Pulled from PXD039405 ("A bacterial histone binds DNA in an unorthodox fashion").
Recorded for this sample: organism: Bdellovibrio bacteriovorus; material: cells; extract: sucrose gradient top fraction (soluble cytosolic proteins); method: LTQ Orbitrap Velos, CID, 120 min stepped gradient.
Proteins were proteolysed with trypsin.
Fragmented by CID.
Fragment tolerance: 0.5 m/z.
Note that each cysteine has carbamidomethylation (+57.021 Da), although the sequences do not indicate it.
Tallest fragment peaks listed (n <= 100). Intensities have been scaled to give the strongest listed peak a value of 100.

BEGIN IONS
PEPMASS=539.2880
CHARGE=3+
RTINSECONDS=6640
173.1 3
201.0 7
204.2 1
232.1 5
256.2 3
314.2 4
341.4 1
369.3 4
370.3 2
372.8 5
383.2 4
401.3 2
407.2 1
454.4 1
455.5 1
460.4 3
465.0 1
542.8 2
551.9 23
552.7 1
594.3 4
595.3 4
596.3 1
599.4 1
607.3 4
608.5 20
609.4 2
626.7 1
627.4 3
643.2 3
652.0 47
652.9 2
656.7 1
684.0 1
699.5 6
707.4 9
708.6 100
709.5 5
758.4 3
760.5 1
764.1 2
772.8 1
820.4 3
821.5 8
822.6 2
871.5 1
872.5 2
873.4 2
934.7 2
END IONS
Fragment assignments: {"a2": 173.1, "y2": 232.1, "b3": 314.2, "y6^2+": 372.8, "b4-H2O": 383.2, "b4": 401.3, "y4": 460.4, "y10^2+": 551.9, "y5": 607.3, "y11^2+": 608.5, "b6": 627.4, "y12^2+": 652.0, "y13-H2O^2+": 699.5, "y13^2+": 708.6}
Ranking:
1) AELSLIGTSHFIDGR (prob. 99%)
Modified residues: none | Calculated mass: 1614.8366 Da | Bonds covered: 9 of 14 | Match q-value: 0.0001 | From protein: 2Fe-2S ferredoxin-type domain-containing protein (Bd1190, Q6MNQ1) | Protein positions: 61-75 | Observed mass: 1614.842 Da